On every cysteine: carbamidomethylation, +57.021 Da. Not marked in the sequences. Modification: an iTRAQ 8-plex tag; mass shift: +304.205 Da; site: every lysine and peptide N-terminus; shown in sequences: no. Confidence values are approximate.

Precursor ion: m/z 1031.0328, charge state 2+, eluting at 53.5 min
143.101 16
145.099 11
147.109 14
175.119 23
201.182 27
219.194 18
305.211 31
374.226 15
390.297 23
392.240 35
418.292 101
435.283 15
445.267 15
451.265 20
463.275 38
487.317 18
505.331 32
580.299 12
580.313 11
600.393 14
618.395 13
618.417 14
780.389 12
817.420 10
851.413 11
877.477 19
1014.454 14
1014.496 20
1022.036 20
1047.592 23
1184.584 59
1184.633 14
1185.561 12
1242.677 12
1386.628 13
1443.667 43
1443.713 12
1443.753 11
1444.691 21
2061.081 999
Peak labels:
175.119 → y1
305.211 → tag ion
390.297 → a1
418.292 → b1
451.265 → y3
487.317 → b2-H2O
505.331 → b2
580.313 → y4
600.393 → b3-H2O
618.417 → b3
780.389 → y6
851.413 → y7
877.477 → b6
1014.496 → y8
1022.036 → prec-H2O++
1047.592 → b8
1184.584 → y10
1386.628 → y12
1443.667 → y13
2061.081 → prec
Assignment: ISIGSDAVYAAEEYLR - 0.99
Chemical formula: C85[13C]7H145N22[15N]O30
Calculated mass: 2060.0733 Da
Precursor error: -10.8 ppm
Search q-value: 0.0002
Precursor neutral mass: 2060.051 Da

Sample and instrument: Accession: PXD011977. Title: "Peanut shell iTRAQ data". Sample organism: Arachis hypogaea. Conditions of this sample: run type: fraction series; material: shell; extract: high-pH reversed-phase peptide fraction; itraq channels: mixed treatment conditions. The digest was prepared with trypsin. The data come from TripleTOF 5600.